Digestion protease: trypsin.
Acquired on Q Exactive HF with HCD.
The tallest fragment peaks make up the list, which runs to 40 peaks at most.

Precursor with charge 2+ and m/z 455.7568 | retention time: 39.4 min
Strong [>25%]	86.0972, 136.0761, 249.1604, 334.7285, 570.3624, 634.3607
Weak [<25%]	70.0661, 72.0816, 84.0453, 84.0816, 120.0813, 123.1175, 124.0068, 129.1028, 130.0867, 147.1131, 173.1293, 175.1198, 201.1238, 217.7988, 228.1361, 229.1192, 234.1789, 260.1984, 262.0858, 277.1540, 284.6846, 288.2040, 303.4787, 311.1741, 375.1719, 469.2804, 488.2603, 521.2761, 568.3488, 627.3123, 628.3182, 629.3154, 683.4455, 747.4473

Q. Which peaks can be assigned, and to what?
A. 147.1131 = y1 +K; 260.1984 = y2 +I; 521.2761 = y4 +NM(ox); 634.3607 = y5 +L; 747.4473 = y6 +I; 277.1540 = b2 +YI; 129.1028 = y1-H2O; 130.0867 = y1-NH3; 570.3624 = y5-CH4SO; 683.4455 = y6-CH4SO; 249.1604 = a2; 228.1361 = int. LN; 262.0858 = int. NM(ox); 375.1719 = int. LNM(ox); 84.0816 = immonium K-NH3; 86.0972 = immonium L/I; 136.0761 = immonium Y

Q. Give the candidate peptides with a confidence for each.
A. YILNM(ox)IK, 0.99

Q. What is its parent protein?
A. COP9 signalosome complex subunit 3 (CSN3, Q8SYG2), residues 353 to 359 (not unique: other genes encoding it, 1).

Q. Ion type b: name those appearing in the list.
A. b2.

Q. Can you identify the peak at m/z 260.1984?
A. What appears at m/z 260.1984 is y2, namely the last 2 residues (IK), charge 1+.